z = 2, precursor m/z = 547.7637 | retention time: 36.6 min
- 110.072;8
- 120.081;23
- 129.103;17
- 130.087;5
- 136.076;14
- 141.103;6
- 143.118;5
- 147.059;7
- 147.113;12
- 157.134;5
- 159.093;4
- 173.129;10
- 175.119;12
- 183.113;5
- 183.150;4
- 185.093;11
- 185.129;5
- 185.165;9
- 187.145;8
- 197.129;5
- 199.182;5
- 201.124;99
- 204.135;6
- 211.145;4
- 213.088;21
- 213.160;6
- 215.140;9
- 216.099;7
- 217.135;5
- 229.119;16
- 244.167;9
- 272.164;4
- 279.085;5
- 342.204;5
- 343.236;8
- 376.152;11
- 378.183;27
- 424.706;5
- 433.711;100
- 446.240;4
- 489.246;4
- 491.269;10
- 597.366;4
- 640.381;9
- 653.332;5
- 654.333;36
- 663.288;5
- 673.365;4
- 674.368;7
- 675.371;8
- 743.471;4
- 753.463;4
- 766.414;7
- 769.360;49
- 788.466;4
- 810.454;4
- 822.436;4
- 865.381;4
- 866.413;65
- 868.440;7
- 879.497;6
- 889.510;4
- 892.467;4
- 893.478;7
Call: DIPDYLC(pam)GK, probability 90%
Mods: propionamide on C7
Chemical formula: C48H75N11O16S
Calculated mass: 1093.5114 Da
Error: +1.3 ppm
Matched intensity: 65%
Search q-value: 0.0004
Protein's organism: Homo sapiens
Measured neutral mass: 1093.513 Da
Fragment ions: y7++ = 433.711, a2 = 201.124, y7 = 866.413, y6 = 769.360, y5 = 654.333, y3 = 378.183, internal PD = 213.088, y1-H2O = 129.103, b2 = 229.119, imm Y = 136.076, y1 = 147.113, internal PDY = 376.152, internal PD-CO = 185.093, y4 = 491.269, y2 = 204.135, y1-NH3 = 130.087, internal PDYLC(pam) = 663.288, y7-H2O++ = 424.706, internal IP-CO = 183.150, internal IP = 211.145

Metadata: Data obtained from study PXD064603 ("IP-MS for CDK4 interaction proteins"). Taxonomy: Homo sapiens. Peptides were produced with trypsin as the protease. Instrument: Orbitrap Fusion Lumos (fragmentation by HCD).